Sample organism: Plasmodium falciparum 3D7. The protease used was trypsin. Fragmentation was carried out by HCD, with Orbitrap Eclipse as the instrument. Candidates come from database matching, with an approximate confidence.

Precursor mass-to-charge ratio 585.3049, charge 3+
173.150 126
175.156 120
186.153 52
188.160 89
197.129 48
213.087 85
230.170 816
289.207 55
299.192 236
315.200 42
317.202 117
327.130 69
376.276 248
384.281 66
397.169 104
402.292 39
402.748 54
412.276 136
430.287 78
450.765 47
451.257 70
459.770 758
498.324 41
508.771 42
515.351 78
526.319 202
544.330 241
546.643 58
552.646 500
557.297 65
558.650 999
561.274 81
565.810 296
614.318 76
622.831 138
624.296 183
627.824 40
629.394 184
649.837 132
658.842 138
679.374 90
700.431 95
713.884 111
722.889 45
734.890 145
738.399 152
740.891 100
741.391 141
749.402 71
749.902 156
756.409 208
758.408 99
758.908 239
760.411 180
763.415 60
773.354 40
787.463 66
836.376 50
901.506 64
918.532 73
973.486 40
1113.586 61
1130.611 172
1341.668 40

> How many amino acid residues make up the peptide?
11 residues.

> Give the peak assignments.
{"213.087": "int PD", "230.170": "tag ion", "315.200": "y3-NH3^2", "327.130": "int NPD", "376.276": "y1", "397.169": "b1", "402.748": "y5^2", "412.276": "b2-H3PO4", "450.765": "y6-H2O^2", "451.257": "y6-NH3^2", "459.770": "y6^2", "508.771": "y7-NH3^2", "515.351": "y2-NH3", "526.319": "b3-H3PO4", "552.646": "p-H3PO4^3", "557.297": "y8-NH3^2", "565.810": "y8^2", "614.318": "y9-NH3^2", "622.831": "y9^2", "624.296": "b3", "629.394": "y3-NH3", "679.374": "y10^2", "700.431": "y4-NH3", "738.399": "b5-H3PO4", "787.463": "y5-NH3", "836.376": "b5", "901.506": "y6-NH3", "918.532": "y6", "1113.586": "y8-NH3", "1130.611": "y8"}

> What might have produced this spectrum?
[TMT6plex]-S[Phospho]INPDNSANRK[TMT6plex] - 99%

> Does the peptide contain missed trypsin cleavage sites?
Count: 1. Location: after R10.

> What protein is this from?
START domain-containing protein (PF3D7_0911100, Q8I341), residues 845 to 855.

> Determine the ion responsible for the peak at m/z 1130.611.
At m/z 1130.611: y8, corresponding to the last 8 residues (PDNSANRK), charge 1+.